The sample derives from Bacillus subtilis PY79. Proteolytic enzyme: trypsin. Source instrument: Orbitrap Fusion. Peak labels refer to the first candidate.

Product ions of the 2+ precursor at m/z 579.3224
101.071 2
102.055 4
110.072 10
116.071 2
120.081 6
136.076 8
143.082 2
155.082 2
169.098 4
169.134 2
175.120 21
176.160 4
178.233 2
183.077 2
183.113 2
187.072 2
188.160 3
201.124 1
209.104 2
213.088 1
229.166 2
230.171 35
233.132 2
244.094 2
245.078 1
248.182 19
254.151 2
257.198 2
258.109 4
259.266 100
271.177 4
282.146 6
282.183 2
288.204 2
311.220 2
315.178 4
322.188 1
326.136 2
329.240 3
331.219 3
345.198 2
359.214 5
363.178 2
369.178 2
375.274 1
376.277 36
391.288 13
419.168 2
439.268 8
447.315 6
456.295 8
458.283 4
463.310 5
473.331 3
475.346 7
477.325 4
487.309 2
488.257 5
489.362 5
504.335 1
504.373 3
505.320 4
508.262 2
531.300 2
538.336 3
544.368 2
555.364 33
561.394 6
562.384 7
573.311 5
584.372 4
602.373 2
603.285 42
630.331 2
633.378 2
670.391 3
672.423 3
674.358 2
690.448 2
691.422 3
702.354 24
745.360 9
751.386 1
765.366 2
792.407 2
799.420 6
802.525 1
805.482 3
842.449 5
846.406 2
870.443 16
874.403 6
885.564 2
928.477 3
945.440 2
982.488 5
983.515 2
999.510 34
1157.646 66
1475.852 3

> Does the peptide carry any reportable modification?
Yes, it has a TMT 6/10/11-plex tag on the N-terminus.

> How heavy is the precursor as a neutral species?
With 1.00728 as the proton mass, (m/z − 1.00728) × 2 = 1156.630 Da.

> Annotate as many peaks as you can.
y1	175.120
y2	288.204
y4	456.295
y5	555.364
y6	670.391
b1	359.214
b2	488.257
b3	603.285
b4	702.354
b6	870.443
y2-17	271.177
y4-17	439.268
y5-17	538.336
a1	331.219
a4	674.358
a6	842.449
p	1157.646
int PAI	282.183
immonium E	102.055
tag ion	230.171

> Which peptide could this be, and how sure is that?
(tmt)-EEDVPAIR (confident)

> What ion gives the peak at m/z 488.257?
m/z 488.257 is due to b2, that is, the first 2 residues (EE), charge 1+.

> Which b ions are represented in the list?
b1, b2, b3, b4 and b6.